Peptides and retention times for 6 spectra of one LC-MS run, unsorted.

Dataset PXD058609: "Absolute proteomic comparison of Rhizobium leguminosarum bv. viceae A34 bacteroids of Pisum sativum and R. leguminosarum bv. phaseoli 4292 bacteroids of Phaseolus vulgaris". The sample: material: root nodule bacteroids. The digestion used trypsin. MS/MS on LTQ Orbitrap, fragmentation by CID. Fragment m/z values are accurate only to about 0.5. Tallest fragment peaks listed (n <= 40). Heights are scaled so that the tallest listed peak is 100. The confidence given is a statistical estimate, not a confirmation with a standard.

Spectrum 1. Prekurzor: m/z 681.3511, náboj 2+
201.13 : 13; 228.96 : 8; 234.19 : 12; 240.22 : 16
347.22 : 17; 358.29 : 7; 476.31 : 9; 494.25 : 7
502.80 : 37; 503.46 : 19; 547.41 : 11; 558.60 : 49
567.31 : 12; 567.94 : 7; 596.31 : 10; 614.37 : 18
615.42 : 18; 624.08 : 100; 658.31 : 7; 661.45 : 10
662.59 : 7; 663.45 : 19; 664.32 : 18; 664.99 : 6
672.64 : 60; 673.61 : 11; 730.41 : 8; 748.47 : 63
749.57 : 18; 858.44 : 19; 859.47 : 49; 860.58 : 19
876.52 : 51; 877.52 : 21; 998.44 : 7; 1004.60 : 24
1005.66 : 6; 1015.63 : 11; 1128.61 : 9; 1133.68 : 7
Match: DLEKQSNAELSK
Assignment confidence: confident, 99%
Alternative assignments: -
Marked peaks: 624.08 y11(2+); 748.47 y7; 672.64 p-H2O(2+); 876.52 y8; 859.47 y8-NH3; 558.60 y10-H2O(2+); 502.80 y9(2+); 1004.60 y9; 877.52 y8 iso1; 860.58 y8-NH3 iso1; 858.44 y8-H2O or a8; 614.37 b5; 749.57 y7 iso1; 347.22 y3; 201.13 a2; 567.31 y10(2+); 234.19 y2; 547.41 y5; 1015.63 b9; 661.45 y6; 596.31 b5-H2O; 476.31 y4; 1128.61 b10; 730.41 y7-H2O; 998.44 b9-NH3; 1133.68 y10; 358.29 b3; 1005.66 y9 iso1
RT (min): 34.2

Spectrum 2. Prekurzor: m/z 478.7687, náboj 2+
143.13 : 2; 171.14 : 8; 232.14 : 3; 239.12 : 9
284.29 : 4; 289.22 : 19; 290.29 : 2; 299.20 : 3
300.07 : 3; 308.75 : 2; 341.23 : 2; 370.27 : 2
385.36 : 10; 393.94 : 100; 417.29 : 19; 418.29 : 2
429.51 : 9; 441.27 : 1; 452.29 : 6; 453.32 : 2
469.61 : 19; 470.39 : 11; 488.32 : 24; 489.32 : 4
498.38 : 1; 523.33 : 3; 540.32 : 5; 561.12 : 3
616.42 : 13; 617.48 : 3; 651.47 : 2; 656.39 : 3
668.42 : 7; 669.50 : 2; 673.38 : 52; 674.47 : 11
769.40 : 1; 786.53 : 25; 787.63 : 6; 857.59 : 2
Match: VALGQAQGGR
Assignment confidence: confident, 99%
Alternative assignments: -
Marked peaks: 393.94 y8(2+); 673.38 y7; 786.53 y8; 488.32 y5; 469.61 p-H2O(2+); 417.29 y4; 289.22 y3; 616.42 y6; 674.47 y7 iso1; 429.51 y9(2+); 171.14 b2; 668.42 b7; 452.29 b5-NH3; 787.63 y8 iso1; 540.32 b6; 284.29 b3; 489.32 y5 iso1; 523.33 b6-NH3; 617.48 y6 iso1; 656.39 y7-NH3; 232.14 y2; 651.47 b7-NH3; 341.23 b4; 669.50 b7 iso1; 857.59 y9; 418.29 y4 iso1; 143.13 a2; 453.32 b5-NH3 iso1
RT (min): 32.1

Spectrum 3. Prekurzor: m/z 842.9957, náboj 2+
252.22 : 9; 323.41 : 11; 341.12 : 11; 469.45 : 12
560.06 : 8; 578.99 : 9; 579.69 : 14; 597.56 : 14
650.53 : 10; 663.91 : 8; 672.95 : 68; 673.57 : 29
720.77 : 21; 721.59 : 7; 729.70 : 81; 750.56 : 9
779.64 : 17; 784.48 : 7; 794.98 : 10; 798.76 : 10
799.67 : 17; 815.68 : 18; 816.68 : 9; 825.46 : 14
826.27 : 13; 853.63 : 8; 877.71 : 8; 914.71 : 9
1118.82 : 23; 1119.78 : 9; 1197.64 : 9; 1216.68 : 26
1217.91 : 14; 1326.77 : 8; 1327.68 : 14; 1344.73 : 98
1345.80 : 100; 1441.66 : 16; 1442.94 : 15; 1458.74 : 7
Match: VKLPEGFVFAKPQPK
Assignment confidence: confident, 99%
Alternative assignments: -
Marked peaks: 1345.80 y12 iso1; 1344.73 y12; 729.70 y13(2+); 672.95 y12(2+); 1216.68 b11; 1118.82 y10; 815.68 y7; 1441.66 b13; 597.56 y5; 469.45 y4; 341.12 b3; 323.41 b3-H2O; 650.53 y6-H2O; 914.71 y8; 1119.78 y10 iso1; 816.68 y7 iso1; 853.63 b8-NH3; 1326.77 y12-H2O; 560.06 y10(2+); 663.91 y12-H2O(2+); 784.48 y14-H2O(2+)
RT (min): 62.8

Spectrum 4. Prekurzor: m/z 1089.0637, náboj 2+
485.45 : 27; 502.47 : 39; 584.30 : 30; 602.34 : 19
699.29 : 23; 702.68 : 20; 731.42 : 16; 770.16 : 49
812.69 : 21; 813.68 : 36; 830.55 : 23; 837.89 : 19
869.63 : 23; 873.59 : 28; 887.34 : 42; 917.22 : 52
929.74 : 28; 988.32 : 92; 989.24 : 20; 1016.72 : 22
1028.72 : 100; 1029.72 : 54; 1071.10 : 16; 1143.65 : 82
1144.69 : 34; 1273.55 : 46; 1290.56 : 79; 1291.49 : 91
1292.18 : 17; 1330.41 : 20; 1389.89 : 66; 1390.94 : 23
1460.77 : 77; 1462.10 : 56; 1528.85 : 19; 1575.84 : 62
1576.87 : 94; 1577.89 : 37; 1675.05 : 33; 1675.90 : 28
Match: SDAASAVDAVFDVVQAELKNK
Assignment confidence: confident, 99%
Alternative assignments: -
Marked peaks: 1028.72 y9; 988.32 y19(2+); 1143.65 y10; 1290.56 y11; 1460.77 y13; 1389.89 y12; 1575.84 y14; 1029.72 y9 iso1; 917.22 y17(2+); 887.34 b10; 502.47 y4; 1144.69 y10 iso1; 1675.05 y15; 584.30 b7-H2O; 873.59 y16(2+); 929.74 y8; 485.45 b6-H2O or y4-NH3; 699.29 b8-H2O; 869.63 b10-H2O; 1390.94 y12 iso1; 830.55 y7; 1016.72 b11-H2O; 812.69 y7-H2O; 702.68 y6; 602.34 b7; 1528.85 b16-H2O; 837.89 y15(2+)
RT (min): 98.5

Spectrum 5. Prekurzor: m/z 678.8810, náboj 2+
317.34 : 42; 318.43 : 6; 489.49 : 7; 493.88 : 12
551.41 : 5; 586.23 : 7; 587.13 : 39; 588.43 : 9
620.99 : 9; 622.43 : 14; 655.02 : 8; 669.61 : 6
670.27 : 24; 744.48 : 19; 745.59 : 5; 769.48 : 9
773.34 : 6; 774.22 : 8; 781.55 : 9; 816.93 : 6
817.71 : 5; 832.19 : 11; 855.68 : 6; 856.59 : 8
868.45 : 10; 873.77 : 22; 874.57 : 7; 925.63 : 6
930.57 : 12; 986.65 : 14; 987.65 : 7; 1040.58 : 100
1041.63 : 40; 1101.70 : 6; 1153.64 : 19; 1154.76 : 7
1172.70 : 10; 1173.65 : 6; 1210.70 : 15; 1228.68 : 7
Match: IAADLERVGDLGK
Assignment confidence: confident, 99%
Alternative assignments: -
Marked peaks: 1040.58 b10; 317.34 y3; 1041.63 b10 iso1; 587.13 y11(2+); 670.27 p-H2O(2+); 1153.64 b11; 744.48 y7; 1210.70 b12; 986.65 y9; 622.43 y12(2+); 493.88 y9(2+); 1172.70 y11; 868.45 b8; 588.43 y6; 769.48 b7; 856.59 y8-NH3; 489.49 y5; 987.65 y9 iso1; 1101.70 y10; 1173.65 y11 iso1; 925.63 b9; 745.59 y7 iso1; 551.41 y10(2+)
RT (min): 55.5

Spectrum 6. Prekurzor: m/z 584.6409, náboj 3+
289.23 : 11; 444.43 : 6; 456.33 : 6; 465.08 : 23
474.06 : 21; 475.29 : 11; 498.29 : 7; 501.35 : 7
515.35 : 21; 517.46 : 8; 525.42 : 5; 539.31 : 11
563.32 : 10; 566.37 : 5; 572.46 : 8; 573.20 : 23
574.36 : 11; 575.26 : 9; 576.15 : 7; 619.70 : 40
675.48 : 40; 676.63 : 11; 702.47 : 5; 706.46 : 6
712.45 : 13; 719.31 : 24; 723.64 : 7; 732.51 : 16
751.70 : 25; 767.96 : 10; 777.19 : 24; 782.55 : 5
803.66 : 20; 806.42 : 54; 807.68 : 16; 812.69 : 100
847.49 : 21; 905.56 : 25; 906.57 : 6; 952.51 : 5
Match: KAEADGFKVMTVADAAK
Assignment confidence: confident, 99%
Alternative assignments: -
Marked peaks: 812.69 y16(2+); 806.42 y8; 619.70 y12(2+); 675.48 y7; 905.56 y9; 777.19 y15(2+); 719.31 b7; 847.49 b8; 515.35 b5; 474.06 b9(2+); 803.66 b16(2+) or y16-H2O(2+); 732.51 b14(2+); 712.45 y14(2+); 574.36 y6; 289.23 y3; 475.29 y5; 676.63 y7 iso1; 539.31 b10(2+); 767.96 b15(2+) or y15-H2O(2+); 517.46 y10(2+); 572.46 b6; 498.29 b5-NH3; 906.57 y9 iso1
RT (min): 53.8